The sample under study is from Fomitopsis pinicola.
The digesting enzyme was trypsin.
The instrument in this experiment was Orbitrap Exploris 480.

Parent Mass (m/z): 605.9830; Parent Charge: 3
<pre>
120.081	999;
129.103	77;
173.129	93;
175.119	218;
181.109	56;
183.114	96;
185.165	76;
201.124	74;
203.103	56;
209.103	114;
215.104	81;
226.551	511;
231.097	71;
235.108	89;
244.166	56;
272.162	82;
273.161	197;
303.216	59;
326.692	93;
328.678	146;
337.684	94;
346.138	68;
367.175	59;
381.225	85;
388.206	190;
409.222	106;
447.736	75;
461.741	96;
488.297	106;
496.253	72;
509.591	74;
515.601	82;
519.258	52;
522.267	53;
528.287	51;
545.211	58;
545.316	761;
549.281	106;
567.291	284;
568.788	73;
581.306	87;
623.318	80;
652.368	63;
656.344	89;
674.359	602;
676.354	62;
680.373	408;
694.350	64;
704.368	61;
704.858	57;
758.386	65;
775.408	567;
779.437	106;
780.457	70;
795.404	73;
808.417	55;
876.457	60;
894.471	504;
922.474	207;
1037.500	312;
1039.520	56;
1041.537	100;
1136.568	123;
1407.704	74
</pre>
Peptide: VTAHSAIVDFTEGGQKR - near certain
Elemental formula: C78H126N24O26; Calculated monoisotopic mass: 1814.9275 Da; Intensity explained: 82%; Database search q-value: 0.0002; Stretches of unproven order: V1-T2, G14-Q15
Matched peaks: 120.081 -> imm. F | 173.129 -> a2 | 175.119 -> y1 | 181.109 -> internal-AH-CO | 183.114 -> b2-H2O | 201.124 -> b2 | 203.103 -> internal-TE-CO | 209.103 -> internal-AH | 215.104 -> internal-VD | 231.097 -> internal-TE | 244.166 -> a3 | 272.162 -> b3 | 273.161 -> y5++ | 303.216 -> y2 | 328.678 -> y6-H2O++ | 337.684 -> y6++ | 367.175 -> internal-AHSA | 381.225 -> b8-H2O++ | 388.206 -> y7++ | 409.222 -> b4 | 447.736 -> b9++ | 461.741 -> y8++ | 488.297 -> y4 | 496.253 -> b5 | 515.601 -> y14+++ | 519.258 -> y9++ | 528.287 -> y5-NH3 | 545.316 -> y5 | 549.281 -> b6-H2O | 567.291 -> b6 | 568.788 -> y10++ | 656.344 -> y6-H2O | 674.359 -> y6 | 680.373 -> b7 | 704.368 -> y13++ | 758.386 -> y7-NH3 | 775.408 -> y7 | 779.437 -> b8 | 808.417 -> y15++ | 876.457 -> b9-H2O | 894.471 -> b9 | 922.474 -> y8 | 1037.500 -> y9 | 1041.537 -> b10 | 1136.568 -> y10 | 1407.704 -> y13